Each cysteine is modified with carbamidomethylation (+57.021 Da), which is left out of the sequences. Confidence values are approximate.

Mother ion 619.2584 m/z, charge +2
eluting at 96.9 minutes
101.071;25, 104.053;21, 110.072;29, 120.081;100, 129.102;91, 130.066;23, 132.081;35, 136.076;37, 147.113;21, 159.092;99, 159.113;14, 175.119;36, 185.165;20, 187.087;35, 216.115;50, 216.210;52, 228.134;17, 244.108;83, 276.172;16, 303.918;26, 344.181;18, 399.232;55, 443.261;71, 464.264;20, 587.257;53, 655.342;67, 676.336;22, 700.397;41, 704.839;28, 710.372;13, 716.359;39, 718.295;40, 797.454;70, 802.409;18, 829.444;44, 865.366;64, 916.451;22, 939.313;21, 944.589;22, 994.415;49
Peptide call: GWEFMWN[Ammonia-loss]ER (prob. 70%)
Assignments: [(104.053, "immonium M"), (120.081, "immonium F"), (159.092, "immonium W"), (175.119, "y(1)"), (216.115, "a(2)"), (244.108, "b(2)"), (587.257, "y(4)"), (718.295, "y(5)"), (865.366, "y(6)"), (994.415, "y(7)")]

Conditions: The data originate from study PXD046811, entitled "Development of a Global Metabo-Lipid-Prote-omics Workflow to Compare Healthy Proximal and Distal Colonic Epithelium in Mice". Sampled organism(s): Mus musculus. Sample details: genotype: wild type; health: healthy. Cleaved with trypsin. Setup: Q Exactive HF-X, HCD.